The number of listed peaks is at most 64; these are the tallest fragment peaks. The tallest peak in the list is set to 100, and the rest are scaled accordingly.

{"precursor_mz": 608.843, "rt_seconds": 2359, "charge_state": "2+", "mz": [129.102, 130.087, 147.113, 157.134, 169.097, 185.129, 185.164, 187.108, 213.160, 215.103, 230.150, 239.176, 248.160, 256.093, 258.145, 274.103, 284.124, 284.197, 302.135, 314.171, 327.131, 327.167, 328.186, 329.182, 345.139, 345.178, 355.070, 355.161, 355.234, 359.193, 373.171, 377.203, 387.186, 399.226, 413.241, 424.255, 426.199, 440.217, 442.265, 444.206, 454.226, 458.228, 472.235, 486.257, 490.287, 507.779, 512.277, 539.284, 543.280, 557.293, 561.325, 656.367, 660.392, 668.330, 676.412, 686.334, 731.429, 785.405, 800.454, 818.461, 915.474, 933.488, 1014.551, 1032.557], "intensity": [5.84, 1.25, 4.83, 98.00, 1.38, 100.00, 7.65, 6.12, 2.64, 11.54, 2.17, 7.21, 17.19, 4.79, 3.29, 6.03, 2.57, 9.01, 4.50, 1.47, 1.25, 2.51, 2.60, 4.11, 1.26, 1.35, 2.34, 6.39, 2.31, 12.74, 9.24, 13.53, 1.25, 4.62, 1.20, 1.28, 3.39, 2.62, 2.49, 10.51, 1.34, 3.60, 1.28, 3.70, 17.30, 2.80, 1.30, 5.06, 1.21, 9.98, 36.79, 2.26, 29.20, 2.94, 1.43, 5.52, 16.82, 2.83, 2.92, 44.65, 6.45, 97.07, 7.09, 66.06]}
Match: ALVDSAVALETK
How sure: confident
Other candidates: none
Molecular formula: C53H93N13O19; Calculated mass: 1215.6711 Da; Share of listed intensity explained: 91%; Cleavages seen: 10 of 11; Protein's organism: Homo sapiens; Precursor neutral mass: 1215.671 Da
Ions assigned:
  147.113 y1
  248.160 y2
  377.203 y3
  490.287 y4
  561.325 y5
  660.392 y6
  731.429 y7
  818.461 y8
  933.488 y9
  1032.557 y10
  185.129 b2
  284.197 b3
  399.226 b4
  486.257 b5
  557.293 b6
  656.367 b7
  129.102 y1-H2O
  130.087 y1-NH3
  230.150 y2-H2O
  359.193 y3-H2O
  800.454 y8-H2O
  915.474 y9-H2O
  1014.551 y10-H2O
  507.779 y10-H2O++
  539.284 b6-H2O
  157.134 a2
  185.164 internal LV-CO
  187.108 internal VD-CO
  213.160 internal LV
  215.103 internal VD
  256.093 internal DSA-H2O
  258.145 internal SAV
  274.103 internal DSA
  284.124 internal VDS-H2O
  302.135 internal VDS
  314.171 internal ALE
  328.186 internal LVD
  329.182 internal SAVA
  355.234 internal AVAL
  373.171 internal VDSA
  413.241 internal VALE

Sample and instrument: Taxon: Homo sapiens. Fragmentation: HCD.